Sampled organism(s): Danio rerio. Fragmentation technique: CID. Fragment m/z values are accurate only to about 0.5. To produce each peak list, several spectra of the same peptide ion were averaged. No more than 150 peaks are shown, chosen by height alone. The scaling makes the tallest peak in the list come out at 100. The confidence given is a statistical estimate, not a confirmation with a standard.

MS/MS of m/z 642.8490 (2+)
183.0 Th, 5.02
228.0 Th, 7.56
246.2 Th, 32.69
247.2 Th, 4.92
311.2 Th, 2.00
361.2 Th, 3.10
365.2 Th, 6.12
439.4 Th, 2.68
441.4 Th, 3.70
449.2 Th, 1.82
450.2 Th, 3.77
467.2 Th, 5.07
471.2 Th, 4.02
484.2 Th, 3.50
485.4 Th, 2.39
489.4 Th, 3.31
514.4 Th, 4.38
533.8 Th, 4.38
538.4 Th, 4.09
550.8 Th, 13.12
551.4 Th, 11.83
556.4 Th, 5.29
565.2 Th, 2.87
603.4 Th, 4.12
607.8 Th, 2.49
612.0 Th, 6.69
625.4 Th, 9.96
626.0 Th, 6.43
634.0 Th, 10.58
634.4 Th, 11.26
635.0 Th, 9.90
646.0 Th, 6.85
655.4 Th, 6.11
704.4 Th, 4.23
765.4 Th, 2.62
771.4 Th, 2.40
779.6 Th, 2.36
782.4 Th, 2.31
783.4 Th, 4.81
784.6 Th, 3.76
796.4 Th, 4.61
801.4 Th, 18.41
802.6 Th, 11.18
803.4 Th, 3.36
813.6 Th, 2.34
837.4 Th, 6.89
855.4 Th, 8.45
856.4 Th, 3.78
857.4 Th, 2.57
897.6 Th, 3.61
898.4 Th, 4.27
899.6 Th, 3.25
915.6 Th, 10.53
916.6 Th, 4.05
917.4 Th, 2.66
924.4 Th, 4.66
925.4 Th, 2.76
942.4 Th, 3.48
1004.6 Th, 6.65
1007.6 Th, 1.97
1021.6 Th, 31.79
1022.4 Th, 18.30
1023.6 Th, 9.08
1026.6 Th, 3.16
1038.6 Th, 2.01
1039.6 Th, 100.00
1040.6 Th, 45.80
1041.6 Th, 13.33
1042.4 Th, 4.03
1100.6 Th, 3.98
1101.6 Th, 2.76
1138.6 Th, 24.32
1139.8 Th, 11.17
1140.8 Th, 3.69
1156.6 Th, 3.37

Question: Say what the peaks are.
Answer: 246.2 -> y(2) | 361.2 -> y(3) | 467.2 -> b(5)-NH3 | 484.2 -> b(5) | 489.4 -> y(4) | 550.8 -> y(10)^2+ | 603.4 -> y(5) | 634.0 -> precursor-H2O^2+ | 704.4 -> y(6) | 783.4 -> y(7)-H2O | 796.4 -> b(8) | 801.4 -> y(7) | 802.6 -> y(7) isotope | 897.6 -> y(8)-H2O | 898.4 -> y(8)-NH3 | 915.6 -> y(8) | 916.6 -> y(8) isotope | 924.4 -> b(9) | 925.4 -> b(9) isotope | 1021.6 -> b(10)-H2O | 1022.4 -> b(10)-H2O isotope | 1026.6 -> y(9)-NH3 | 1039.6 -> b(10) | 1040.6 -> b(10) isotope | 1100.6 -> y(10) | 1101.6 -> y(10) isotope | 1138.6 -> b(11)

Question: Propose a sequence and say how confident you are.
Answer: {"ALGQNPTNKDVK": "99%"}

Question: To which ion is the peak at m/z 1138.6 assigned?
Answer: It is b(11) at m/z 1138.6: the first 11 residues (ALGQNPTNKDV), charge 1+.

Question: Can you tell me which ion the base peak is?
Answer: mz=1039.6; ion=b(10); description=the first 10 residues (ALGQNPTNKD), charge 1+